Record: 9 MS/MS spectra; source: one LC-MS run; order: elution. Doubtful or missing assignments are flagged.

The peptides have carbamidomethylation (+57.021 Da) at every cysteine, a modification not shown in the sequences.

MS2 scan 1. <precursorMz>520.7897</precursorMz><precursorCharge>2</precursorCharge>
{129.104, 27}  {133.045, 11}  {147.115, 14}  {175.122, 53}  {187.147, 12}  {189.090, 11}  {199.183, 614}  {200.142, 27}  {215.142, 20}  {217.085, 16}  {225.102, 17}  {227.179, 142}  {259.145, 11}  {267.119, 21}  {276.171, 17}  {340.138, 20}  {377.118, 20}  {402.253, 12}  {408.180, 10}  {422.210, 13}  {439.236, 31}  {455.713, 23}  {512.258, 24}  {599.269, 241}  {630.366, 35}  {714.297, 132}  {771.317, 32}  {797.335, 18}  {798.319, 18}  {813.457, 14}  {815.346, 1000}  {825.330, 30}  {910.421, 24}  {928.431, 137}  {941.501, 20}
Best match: unknown
Observed mass: 1039.565 Da

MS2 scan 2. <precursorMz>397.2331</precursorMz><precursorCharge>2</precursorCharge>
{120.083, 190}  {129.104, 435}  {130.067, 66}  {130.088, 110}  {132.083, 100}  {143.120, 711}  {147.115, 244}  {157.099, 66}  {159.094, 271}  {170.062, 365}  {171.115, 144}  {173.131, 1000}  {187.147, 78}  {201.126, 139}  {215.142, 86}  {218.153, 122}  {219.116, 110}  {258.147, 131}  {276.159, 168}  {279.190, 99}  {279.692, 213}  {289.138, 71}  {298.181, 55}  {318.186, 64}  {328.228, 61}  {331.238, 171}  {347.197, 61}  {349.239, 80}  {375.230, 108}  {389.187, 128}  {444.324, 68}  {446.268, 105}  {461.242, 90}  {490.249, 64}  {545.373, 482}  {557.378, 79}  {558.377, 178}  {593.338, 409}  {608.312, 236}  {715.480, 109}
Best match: SIFAVEK
Confidence: 0.95
Modified residues: none; Monoisotopic mass: 792.4382 Da; Bonds covered: 5 of 6; Observed mass: 792.452 Da
Fragment matches: 147.115 [y1] | 276.159 [y2] | 375.230 [y3] | 446.268 [y4] | 593.338 [y5] | 201.126 [b2] | 129.104 [y1-18] | 130.088 [y1-17] | 258.147 [y2-18] | 173.131 [a2] | 318.186 [internal FAV] | 120.083 [Imm-F]

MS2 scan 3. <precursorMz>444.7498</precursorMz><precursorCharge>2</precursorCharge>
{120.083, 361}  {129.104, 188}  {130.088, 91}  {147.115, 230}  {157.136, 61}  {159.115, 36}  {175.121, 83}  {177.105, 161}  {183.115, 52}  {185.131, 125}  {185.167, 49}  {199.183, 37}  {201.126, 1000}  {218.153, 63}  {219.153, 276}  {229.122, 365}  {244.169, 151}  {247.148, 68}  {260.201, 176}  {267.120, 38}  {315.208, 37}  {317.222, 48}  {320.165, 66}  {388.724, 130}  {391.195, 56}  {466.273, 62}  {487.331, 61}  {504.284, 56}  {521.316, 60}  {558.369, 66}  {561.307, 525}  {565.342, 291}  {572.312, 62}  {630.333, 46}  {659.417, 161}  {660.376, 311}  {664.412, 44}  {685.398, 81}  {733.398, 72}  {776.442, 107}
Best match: DLVGLSER
Confidence: 0.90
Modified residues: none; Monoisotopic mass: 887.4712 Da; Bonds covered: 5 of 7; Observed mass: 887.485 Da
Fragment matches: 175.121 [y1] | 391.195 [y3] | 504.284 [y4] | 561.307 [y5] | 660.376 [y6] | 229.122 [b2] | 201.126 [a2]

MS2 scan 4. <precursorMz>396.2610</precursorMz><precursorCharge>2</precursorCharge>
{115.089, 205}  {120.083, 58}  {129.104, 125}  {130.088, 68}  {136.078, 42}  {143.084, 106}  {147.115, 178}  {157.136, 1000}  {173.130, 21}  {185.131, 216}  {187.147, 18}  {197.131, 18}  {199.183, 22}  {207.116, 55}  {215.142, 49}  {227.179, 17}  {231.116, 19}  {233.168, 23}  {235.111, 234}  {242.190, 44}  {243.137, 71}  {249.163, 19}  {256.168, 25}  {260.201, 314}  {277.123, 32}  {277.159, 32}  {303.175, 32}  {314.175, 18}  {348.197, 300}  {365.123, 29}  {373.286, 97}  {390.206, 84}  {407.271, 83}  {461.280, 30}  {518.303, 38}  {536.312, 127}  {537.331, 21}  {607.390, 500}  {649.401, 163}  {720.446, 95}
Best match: AIAYILK
Confidence: 0.70
Alternatives: something else (prob. 0.30)
Observed mass: 790.507 Da
Fragment matches: 147.115 [y1] | 260.201 [y2] | 373.286 [y3] | 607.390 [y5] | 185.131 [b2] | 256.168 [b3] | 129.104 [y1-18] | 130.088 [y1-17] | 242.190 [y2-18] | 157.136 [a2] | 199.183 [internal IL-28] | 207.116 [internal AY-28] | 227.179 [internal IL] | 235.111 [internal AY] | 249.163 [internal YI-28] | 277.159 [internal YI] | 348.197 [internal IAY] | 461.280 [internal IAYI] | 136.078 [Imm-Y]

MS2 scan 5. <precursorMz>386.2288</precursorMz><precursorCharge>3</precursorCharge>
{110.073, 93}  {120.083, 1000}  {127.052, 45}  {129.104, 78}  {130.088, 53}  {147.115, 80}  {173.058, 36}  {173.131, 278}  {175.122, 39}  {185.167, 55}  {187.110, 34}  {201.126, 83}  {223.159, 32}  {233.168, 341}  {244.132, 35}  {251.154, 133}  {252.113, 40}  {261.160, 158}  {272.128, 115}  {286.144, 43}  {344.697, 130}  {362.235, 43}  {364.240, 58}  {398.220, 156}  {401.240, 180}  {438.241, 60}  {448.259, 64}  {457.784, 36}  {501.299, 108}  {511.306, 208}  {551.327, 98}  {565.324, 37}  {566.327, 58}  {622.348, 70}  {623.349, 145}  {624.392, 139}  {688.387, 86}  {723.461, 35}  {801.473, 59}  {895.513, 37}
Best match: FIGDVILHNK isolated at M+1
Confidence: 0.90
Modified residues: none; Monoisotopic mass: 1154.6448 Da; Bonds covered: 7 of 9; Observed mass: 1155.665 Da (M+1 peak)
Fragment matches: 147.115 [y1] | 398.220 [y3] | 511.306 [y4] | 624.392 [y5] | 723.461 [y6] | 362.235 [y6^2+] | 261.160 [b2] | 895.513 [b8] | 448.259 [b8^2+] | 129.104 [y1-18] | 130.088 [y1-17] | 244.132 [y2-17] | 233.168 [a2] | 173.058 [internal GD] | 223.159 [internal LH-28] | 251.154 [internal LH] | 252.113 [internal HN] | 272.128 [internal GDV] | 286.144 [internal IGD] | 364.240 [internal ILH] | 110.073 [Imm-H] | 120.083 [Imm-F]

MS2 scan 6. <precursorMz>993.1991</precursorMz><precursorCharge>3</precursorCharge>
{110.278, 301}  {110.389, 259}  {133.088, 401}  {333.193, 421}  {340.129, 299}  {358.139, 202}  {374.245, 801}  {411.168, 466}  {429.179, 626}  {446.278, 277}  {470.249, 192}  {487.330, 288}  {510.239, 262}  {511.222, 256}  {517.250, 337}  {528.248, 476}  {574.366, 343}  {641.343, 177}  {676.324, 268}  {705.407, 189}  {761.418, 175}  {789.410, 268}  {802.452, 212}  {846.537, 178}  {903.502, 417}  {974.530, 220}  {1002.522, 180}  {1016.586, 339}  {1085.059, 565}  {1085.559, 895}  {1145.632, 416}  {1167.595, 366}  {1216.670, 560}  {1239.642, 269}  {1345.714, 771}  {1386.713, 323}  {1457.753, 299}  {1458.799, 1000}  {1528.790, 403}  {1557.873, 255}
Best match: no peptide assigned
Observed mass: 2976.575 Da

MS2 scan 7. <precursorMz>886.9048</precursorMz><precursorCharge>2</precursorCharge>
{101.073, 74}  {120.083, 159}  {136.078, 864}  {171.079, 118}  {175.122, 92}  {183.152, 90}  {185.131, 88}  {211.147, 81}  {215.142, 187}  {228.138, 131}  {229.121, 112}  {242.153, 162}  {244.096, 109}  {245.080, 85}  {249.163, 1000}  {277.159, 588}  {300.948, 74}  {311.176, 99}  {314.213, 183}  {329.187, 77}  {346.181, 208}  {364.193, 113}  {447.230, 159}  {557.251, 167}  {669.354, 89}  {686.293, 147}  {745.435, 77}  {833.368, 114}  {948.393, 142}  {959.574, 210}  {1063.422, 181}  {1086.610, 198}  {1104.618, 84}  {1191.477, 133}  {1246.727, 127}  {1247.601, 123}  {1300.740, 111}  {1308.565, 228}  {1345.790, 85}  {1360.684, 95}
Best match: unknown
Observed mass: 1771.795 Da

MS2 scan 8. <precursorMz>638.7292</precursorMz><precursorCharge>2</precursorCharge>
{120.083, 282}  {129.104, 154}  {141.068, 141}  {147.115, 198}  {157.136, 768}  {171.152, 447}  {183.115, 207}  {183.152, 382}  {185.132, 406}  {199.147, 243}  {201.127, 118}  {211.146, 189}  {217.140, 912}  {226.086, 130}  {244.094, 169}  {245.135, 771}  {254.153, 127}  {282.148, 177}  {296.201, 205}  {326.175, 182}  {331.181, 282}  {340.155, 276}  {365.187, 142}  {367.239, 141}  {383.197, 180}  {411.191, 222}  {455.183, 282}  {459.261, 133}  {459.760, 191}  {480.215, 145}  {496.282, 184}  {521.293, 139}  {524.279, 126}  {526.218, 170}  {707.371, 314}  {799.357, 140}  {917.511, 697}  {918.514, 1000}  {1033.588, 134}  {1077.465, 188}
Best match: no confident match
Observed mass: 1275.444 Da

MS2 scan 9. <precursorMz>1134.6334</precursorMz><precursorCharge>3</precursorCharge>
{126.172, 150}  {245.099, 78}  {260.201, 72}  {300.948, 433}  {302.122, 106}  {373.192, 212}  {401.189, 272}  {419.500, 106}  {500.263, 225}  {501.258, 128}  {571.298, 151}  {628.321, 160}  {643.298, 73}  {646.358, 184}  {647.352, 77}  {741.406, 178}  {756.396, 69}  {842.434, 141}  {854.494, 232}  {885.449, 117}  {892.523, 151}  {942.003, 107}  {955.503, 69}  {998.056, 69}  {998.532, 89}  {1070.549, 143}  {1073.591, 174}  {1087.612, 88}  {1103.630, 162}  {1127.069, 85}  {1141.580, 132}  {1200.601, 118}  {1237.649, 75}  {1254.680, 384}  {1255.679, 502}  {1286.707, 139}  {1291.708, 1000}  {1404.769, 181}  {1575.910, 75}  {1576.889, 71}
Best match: no peptide assigned
Observed mass: 3400.878 Da

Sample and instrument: Sample details: material: bacterial cells; medium: meat simulation medium; time: exponential growth phase. Peptides were generated by digestion with trypsin. The spectra come from Q Exactive HF-X, and fragmentation was by HCD.